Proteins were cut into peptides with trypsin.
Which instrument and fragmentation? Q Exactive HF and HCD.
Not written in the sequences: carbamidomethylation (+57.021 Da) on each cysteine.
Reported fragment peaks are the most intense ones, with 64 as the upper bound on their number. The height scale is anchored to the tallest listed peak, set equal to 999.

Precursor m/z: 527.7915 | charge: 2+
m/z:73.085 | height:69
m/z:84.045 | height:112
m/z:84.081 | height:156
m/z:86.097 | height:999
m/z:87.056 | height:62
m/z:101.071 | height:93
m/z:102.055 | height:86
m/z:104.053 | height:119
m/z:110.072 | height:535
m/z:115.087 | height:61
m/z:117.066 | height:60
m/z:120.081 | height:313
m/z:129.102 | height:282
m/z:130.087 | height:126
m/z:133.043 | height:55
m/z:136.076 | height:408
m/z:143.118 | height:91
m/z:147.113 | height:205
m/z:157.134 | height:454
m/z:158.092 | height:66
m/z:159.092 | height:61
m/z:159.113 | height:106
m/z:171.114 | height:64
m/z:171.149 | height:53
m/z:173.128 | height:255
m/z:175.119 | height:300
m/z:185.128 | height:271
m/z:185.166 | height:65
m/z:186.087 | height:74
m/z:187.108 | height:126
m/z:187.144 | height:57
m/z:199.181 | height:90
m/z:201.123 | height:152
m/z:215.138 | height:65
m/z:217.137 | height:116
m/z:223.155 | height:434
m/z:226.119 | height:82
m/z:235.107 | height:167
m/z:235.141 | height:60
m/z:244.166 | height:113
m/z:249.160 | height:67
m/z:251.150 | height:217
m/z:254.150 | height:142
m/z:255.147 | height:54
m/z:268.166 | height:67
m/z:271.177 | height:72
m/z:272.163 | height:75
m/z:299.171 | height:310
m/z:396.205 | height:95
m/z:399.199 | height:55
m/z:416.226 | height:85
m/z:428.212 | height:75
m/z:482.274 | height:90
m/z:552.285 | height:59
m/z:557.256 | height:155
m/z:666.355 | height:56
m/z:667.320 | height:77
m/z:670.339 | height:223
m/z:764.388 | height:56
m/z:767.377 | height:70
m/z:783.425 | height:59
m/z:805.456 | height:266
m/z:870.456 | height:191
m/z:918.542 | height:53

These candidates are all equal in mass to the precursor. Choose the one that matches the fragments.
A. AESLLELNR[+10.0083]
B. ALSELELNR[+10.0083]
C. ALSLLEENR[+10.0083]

The answer is ALSLLEENR[+10.0083], option C. Count of matched b and y ions: 3 for A, 5 for B and 8 for C.

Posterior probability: 99%
Ions assigned: 299.171 [y2]; 428.212 [y3]; 557.256 [y4]; 670.339 [y5]; 783.425 [y6]; 185.128 [b2]; 272.163 [b3]; 870.456 [b8]; 254.150 [b3-H2O]; 157.134 [a2]; 244.166 [a3]; 84.045 [imm(E-H2O)]; 86.097 [imm(L/I)]; 87.056 [imm(N)]; 102.055 [imm(E)]